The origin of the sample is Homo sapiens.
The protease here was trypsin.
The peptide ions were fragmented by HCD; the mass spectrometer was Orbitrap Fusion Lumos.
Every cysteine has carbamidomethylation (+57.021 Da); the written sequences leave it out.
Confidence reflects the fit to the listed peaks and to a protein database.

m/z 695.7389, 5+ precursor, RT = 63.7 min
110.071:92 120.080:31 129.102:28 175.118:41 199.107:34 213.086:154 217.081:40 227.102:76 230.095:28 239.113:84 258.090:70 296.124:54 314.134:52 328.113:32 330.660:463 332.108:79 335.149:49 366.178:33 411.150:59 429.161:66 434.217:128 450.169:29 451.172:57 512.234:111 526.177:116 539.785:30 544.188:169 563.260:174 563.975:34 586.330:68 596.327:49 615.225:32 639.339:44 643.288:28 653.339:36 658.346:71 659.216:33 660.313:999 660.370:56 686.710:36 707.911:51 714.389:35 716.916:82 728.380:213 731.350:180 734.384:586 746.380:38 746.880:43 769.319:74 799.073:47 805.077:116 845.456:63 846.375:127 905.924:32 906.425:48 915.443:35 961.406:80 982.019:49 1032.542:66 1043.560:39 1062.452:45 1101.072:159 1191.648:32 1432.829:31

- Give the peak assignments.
  y1 at 175.118, y2 at 335.149, y3 at 434.217, y4 at 563.260, y5 at 660.313, y5 2+ at 330.660, y6 at 731.350, y6 2+ at 366.178, y7 at 846.375, y8 at 961.406, y9 at 1062.452, b2 at 239.113, b9 2+ at 539.785, b10 at 1191.648, b10 2+ at 596.327, b11 2+ at 660.370, b12 at 1432.829, b12 2+ at 716.916, b14 2+ at 845.456, b14 3+ at 563.975, b16 3+ at 639.339, b17 3+ at 658.346, b18 2+ at 1043.560, b19 2+ at 1101.072, b19 3+ at 734.384, b21 3+ at 805.077, b24 3+ at 915.443, y5-NH3 at 643.288, b12-H2O 2+ at 707.911, PE-CO internal at 199.107, DP internal at 213.086, DT internal at 217.081, PE internal at 227.102, PC-CO internal at 230.095, PC internal at 258.090, PDT-H2O internal at 296.124, PDT internal at 314.134, DPD internal at 328.113, DTD internal at 332.108, DPDT internal at 429.161, PEGLD internal at 512.234, PDTDD internal at 544.188, PDTDDA internal at 615.225, imm(H) at 110.071

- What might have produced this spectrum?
  HTAQLREELLKLPCPEGLDPDTDDAPEVCR
Certainty: 99%